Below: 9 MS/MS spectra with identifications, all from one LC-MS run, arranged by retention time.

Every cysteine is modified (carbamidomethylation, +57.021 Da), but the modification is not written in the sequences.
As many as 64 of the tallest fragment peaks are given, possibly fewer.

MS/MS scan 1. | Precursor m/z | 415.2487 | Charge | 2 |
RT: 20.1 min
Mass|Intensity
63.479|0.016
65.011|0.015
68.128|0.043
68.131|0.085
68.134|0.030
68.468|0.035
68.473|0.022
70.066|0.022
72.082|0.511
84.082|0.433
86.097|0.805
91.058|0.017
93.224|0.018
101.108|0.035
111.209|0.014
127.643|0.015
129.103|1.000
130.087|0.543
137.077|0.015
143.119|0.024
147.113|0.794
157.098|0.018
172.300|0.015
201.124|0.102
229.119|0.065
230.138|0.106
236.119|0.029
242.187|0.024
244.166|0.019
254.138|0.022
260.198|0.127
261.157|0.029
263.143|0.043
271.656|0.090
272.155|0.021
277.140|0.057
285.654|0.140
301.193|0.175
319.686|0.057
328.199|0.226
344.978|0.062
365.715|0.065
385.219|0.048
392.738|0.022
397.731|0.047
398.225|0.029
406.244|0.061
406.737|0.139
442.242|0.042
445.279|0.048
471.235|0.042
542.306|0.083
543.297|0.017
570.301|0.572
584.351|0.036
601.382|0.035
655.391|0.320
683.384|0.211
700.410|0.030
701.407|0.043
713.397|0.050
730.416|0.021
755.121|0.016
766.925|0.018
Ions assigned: imm V 72.08, imm K-NH3 84.08, imm L/I 86.10, imm K 101.11, y1-H2O 129.10, y1-NH3 130.09, y1 147.11, a2 201.12, b2 229.12, y2-H2O 242.19, y2 260.20, b5-NH3^2+ 277.14, b5^2+ 285.65, y5^2+ 301.19, y6^2+ 365.72, b3 385.22, precursor-H2O^2+ 406.24, precursor-NH3^2+ 406.74, b4 442.24, y4 445.28, internal ERGQ 471.24, a5 542.31, b5 570.30, y5-NH3 584.35, y5 601.38, a6 655.39, b6 683.38, y6-NH3 713.40, y6 730.42
Call: VERGQIK [secure]
Backbone bonds with an ion: 6 of 6; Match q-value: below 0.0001; Species: Staphylococcus aureus

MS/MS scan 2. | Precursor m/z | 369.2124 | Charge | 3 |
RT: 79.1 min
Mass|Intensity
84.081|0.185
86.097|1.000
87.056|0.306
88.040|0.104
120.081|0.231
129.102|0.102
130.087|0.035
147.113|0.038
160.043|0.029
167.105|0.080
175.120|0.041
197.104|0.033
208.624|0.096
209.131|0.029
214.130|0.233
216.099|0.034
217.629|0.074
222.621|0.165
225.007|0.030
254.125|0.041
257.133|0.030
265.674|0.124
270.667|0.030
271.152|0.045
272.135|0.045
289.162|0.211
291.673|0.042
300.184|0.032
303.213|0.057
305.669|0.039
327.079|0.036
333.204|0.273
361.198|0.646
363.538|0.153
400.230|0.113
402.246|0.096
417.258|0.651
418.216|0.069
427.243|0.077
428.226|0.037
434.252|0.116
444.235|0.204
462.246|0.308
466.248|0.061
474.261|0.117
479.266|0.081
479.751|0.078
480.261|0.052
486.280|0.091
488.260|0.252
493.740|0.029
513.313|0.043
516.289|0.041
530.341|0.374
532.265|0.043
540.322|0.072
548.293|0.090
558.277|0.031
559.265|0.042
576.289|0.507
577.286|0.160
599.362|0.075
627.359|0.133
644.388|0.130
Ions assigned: imm K-NH3 84.08, imm L/I 86.10, imm N 87.06, imm F 120.08, y1-H2O 129.10, y1-NH3 130.09, y1 147.11, b2-NH3 197.10, y3^2+ 209.13, b2 214.13, internal TN 216.10, b4-H2O^2+ 222.62, y4^2+ 265.67, internal NR 271.15, y2 303.21, a3 333.20, b3 361.20, precursor-NH3^3+ 363.54, y3-NH3 400.23, y3 417.26, a4 434.25, b4-H2O 444.24, b4 462.25, b8^2+ 480.26, y4-NH3 513.31, y4 530.34, a5 548.29, b5-H2O 558.28, b5-NH3 559.27, b5 576.29, y5-NH3 627.36, y5 644.39
Call: RGFTNINRK [secure]
Backbone bonds with an ion: 7 of 8; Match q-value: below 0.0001; Species: Staphylococcus aureus

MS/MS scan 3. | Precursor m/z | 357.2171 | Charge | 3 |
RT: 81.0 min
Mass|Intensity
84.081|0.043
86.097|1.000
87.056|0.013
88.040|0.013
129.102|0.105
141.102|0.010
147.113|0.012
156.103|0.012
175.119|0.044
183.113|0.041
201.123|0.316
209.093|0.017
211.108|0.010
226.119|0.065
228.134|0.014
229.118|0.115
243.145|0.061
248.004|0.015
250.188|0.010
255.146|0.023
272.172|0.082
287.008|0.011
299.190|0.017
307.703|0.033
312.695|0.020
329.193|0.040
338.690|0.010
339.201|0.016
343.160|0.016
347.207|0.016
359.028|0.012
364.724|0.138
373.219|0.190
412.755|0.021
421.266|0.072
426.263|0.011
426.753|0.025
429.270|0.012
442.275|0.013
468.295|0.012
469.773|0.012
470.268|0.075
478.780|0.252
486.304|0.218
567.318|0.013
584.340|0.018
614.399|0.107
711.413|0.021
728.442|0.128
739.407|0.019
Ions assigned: imm K-NH3 84.08, imm L/I 86.10, imm N 87.06, imm D 88.04, y1 175.12, a2 201.12, b2-H2O 211.11, internal IN 228.13, b2 229.12, internal NK 243.15, y2-NH3 255.15, y2 272.17, y5-NH3^2+ 299.19, y5^2+ 307.70, internal DIN 343.16, y6^2+ 364.72, y3 373.22, y7-NH3^2+ 412.76, y7^2+ 421.27, y4-H2O 468.30, y8-H2O^2+ 469.77, y8-NH3^2+ 470.27, y8^2+ 478.78, y4 486.30, b5-NH3 567.32, b5 584.34, y5 614.40, y6-NH3 711.41, y6 728.44
Call: IDINKITPR [secure]
Backbone bonds with an ion: 8 of 8; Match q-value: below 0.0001; Species: Staphylococcus aureus

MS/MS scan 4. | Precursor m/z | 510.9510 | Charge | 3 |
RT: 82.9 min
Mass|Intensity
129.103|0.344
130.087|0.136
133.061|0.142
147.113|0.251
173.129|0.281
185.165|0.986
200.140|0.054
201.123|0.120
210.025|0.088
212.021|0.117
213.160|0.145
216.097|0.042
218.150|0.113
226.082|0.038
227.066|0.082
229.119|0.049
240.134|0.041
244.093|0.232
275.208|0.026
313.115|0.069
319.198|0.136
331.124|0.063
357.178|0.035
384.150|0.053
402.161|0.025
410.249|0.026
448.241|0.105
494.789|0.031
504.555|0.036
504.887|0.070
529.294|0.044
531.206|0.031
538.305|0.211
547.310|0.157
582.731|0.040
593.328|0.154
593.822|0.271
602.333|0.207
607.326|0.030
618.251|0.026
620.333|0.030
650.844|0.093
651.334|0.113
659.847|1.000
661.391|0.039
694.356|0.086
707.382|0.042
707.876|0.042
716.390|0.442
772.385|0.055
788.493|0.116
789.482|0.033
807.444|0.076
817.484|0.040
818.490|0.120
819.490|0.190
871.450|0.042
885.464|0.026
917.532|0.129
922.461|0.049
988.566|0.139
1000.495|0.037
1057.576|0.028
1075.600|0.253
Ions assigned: y1-H2O 129.10, y1-NH3 130.09, y1 147.11, a2 185.17, y2-H2O 200.14, y2-NH3 201.12, b2 213.16, internal QS 216.10, y2 218.15, internal ID 229.12, internal DQ 244.09, internal DQS-H2O 313.12, y3 319.20, internal DQS 331.12, internal IDQ 357.18, internal DQSA 402.16, y4 448.24, y9^2+ 494.79, y5-H2O 529.29, y10^2+ 538.31, y5 547.31, y11-H2O^2+ 593.33, y11-NH3^2+ 593.82, y11^2+ 602.33, y12-H2O^2+ 650.84, y12-NH3^2+ 651.33, y12^2+ 659.85, y13-H2O^2+ 707.38, y13-NH3^2+ 707.88, y13^2+ 716.39, y7 788.49, b8 871.45, y8 917.53, y9 988.57, y10 1075.60
Call: VIDQSAEKIVETAK [secure]
Backbone bonds with an ion: 13 of 13; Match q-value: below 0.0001; Species: Staphylococcus aureus

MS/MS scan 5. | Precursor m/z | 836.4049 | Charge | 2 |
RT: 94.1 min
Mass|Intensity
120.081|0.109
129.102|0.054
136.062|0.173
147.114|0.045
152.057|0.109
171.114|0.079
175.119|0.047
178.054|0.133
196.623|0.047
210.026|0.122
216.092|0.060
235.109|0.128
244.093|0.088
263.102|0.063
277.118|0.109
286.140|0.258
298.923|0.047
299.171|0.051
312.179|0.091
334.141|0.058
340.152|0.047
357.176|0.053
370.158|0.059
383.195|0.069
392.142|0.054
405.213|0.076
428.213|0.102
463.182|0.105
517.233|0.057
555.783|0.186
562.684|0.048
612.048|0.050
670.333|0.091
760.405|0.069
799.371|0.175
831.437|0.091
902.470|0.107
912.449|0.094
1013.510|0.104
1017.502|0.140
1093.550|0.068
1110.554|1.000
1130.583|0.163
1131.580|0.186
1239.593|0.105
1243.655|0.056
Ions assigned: imm F 120.08, b2 171.11, y1 175.12, internal DF-CO 235.11, internal DF 263.10, internal FE 277.12, b3 286.14, y2 312.18, internal ADF 334.14, internal ADFE 463.18, y10^2+ 555.78, y6 670.33, y7 799.37, y8 912.45, y9 1013.51, y10 1110.55, y11 1239.59
Call: VADFEPTIESAAEHR [secure]
Backbone bonds with an ion: 10 of 14; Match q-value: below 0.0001; Species: Staphylococcus aureus

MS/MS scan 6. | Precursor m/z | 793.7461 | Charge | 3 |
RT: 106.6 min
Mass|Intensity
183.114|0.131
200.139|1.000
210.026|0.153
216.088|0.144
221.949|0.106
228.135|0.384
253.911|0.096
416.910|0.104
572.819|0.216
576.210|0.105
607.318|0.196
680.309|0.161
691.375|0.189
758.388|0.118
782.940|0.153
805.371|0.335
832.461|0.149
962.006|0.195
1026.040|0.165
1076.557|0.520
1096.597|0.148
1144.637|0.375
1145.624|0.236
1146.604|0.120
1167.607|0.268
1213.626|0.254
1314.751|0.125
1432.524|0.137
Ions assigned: a2 200.14, b2 228.14, y10^2+ 572.82, y6 691.38, y14^2+ 782.94, y17^2+ 962.01, y18^2+ 1026.04, y19^2+ 1076.56, y10 1144.64, y12 1314.75
Call: NITQDQDIHAVPKLDSKDVSR [probable]
Backbone bonds with an ion: 7 of 20; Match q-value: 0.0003; Species: Staphylococcus aureus

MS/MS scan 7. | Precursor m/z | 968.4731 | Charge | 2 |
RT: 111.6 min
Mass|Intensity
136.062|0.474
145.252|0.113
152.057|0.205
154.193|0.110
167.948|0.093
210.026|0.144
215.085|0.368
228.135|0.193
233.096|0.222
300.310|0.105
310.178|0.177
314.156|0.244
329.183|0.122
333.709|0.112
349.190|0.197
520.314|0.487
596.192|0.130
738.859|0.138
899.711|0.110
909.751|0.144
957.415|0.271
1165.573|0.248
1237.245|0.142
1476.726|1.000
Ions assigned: b2-H2O 215.09, internal VQ 228.14, b2 233.10, y2 310.18, b3-H2O 314.16, internal TVQ 329.18, y4 520.31, y13^2+ 738.86, y10 1165.57, y13 1476.73
Call: MTVQPDVSQSDIDPLYK [probable]
Backbone bonds with an ion: 5 of 16; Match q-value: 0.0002

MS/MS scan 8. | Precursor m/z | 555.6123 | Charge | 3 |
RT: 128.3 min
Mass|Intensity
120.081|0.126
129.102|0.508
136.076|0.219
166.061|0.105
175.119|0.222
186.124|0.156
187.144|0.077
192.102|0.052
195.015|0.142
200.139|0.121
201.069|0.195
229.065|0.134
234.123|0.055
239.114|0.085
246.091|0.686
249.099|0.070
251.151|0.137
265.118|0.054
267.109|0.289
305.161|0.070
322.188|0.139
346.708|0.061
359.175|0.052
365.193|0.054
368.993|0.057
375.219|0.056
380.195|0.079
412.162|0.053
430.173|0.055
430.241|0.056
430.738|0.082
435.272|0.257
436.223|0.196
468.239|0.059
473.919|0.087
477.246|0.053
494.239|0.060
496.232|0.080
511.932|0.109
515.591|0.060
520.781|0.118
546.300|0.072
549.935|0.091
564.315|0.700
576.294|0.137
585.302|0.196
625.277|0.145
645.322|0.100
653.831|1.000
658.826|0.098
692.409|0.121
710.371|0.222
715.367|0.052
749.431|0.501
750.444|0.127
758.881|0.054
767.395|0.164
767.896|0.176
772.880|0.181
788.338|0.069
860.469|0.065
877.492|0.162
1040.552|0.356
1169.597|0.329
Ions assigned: imm F 120.08, imm Y 136.08, y1 175.12, internal GK 186.12, b2-NH3 229.07, internal HE-CO 239.11, b2 246.09, internal HE-H2O 249.10, internal IH 251.15, internal HE 267.11, y2-NH3 305.16, y2 322.19, y5^2+ 346.71, b3 359.18, internal NIH 365.19, y6^2+ 375.22, internal IHE 380.20, internal HEY-H2O 412.16, internal HEY 430.17, y7-H2O^2+ 430.24, y7-NH3^2+ 430.74, y3 435.27, y10^3+ 436.22, a4 468.24, y11^3+ 473.92, internal YQGK 477.25, internal NIHE 494.24, b4 496.23, y12^3+ 511.93, y8^2+ 520.78, y4-H2O 546.30, precursor-NH3^3+ 549.94, y4 564.32, y9-H2O^2+ 576.29, y9^2+ 585.30, b5 625.28, y10-NH3^2+ 645.32, y10^2+ 653.83, y5 692.41, y11^2+ 710.37, y6 749.43, y12-NH3^2+ 758.88, y12^2+ 767.40, y12^2+ 13C 767.90, b6 788.34, y7-NH3 860.47, y7 877.49, y8 1040.55, y9 1169.60
Call: MNIHEYQGKEIFR [secure]
Backbone bonds with an ion: 12 of 12; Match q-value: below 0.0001; Species: Staphylococcus aureus

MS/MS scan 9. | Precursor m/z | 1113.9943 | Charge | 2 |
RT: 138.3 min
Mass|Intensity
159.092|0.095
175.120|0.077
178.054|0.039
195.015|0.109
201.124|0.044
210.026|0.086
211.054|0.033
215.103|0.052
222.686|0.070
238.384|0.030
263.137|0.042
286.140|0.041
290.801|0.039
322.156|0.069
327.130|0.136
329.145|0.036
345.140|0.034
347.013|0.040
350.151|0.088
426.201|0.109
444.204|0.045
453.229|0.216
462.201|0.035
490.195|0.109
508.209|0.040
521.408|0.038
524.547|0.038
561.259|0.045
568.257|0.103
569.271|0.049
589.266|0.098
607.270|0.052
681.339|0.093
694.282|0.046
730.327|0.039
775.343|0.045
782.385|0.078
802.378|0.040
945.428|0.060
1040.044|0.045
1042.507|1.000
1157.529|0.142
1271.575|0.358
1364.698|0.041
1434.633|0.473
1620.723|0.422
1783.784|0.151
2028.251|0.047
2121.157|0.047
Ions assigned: imm W 159.09, y1 175.12, b2 215.10, b3 286.14, internal YW-CO 322.16, internal NDP 327.13, internal DAGT 345.14, internal YW 350.15, b5-H2O 426.20, b5 444.20, y3 453.23, internal YNDP 490.20, y4 568.26, b6-H2O 589.27, b6 607.27, y5 681.34, b7-H2O 775.34, y6 782.39, y8 1042.51, y9 1157.53, y10 1271.58, y11 1434.63, y12 1620.72, y13 1783.78
Call: VDAGTYWYNDPYTLDFMR [secure]
Backbone bonds with an ion: 13 of 17; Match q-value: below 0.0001

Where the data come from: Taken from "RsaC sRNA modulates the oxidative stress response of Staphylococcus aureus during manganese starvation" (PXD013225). Origin (species): Staphylococcus aureus. Experimental condition: material: cytoplasmic proteins; method: label-free nanoLC-MS/MS. Enzyme used for proteolysis: trypsin.